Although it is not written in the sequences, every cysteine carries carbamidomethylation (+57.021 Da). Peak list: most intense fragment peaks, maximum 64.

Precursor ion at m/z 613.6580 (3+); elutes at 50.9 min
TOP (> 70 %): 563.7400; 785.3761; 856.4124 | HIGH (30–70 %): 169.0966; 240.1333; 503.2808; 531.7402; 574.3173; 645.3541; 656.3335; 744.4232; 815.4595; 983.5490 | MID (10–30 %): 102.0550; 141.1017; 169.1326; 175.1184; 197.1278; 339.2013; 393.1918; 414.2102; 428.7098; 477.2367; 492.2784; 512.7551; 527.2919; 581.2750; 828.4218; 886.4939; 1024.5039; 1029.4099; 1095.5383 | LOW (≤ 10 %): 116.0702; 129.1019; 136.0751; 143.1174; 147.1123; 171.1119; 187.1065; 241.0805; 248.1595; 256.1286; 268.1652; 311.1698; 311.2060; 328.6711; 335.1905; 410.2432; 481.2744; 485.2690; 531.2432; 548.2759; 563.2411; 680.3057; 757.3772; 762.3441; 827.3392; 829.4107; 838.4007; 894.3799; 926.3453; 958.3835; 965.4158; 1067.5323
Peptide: RAADLEEAPAAVAAPASTK (secure)
Cleavages seen: 14 of 18 | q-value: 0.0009 | Protein's organism: Marchantia polymorpha | Residues whose order the peaks leave open: R1-D4, P15-A16
What each peak is:
immonium E	102.0550
y2-NH3 2+	116.0702
y1-H2O	129.1019
int(AP-CO)	141.1017
int(AV-CO)	143.1174
y1	147.1123
int(AP)	169.0966
int(AV)	171.1119
int(APA)	240.1333
y2	248.1595
int(PAS)	256.1286
int(APAA)	311.1698
b6 2+	328.6711
y3	335.1905
int(PAAV)	339.2013
b7 2+	393.1918
b4	414.2102
b8 2+	428.7098
b9 2+	477.2367
int(PAAVAA)	481.2744
y5-H2O	485.2690
y11 2+	492.2784
y5	503.2808
b10 2+	512.7551
b5	527.2919
b11 2+	548.2759
y6	574.3173
y7	645.3541
b6	656.3335
y8	744.4232
a7	757.3772
b7	785.3761
y9	815.4595
a8	828.4218
b8-H2O	838.4007
b8	856.4124
y10	886.4939
y11	983.5490
b10	1024.5039
b11	1095.5383

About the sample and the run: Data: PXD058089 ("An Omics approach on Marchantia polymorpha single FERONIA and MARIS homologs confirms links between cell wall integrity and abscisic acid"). The material is from Marchantia polymorpha. Conditions of this sample: run type: fraction series; material: thallus with rhizoids; pooled conditions: Tak-1, Tak-2, Mpfer-1, Mpmri-1; extract: strong cation exchange fractionation; fraction: SCX fraction 6. Proteins were subjected to digestion with trypsin. Acquisition: HCD on Q Exactive Plus.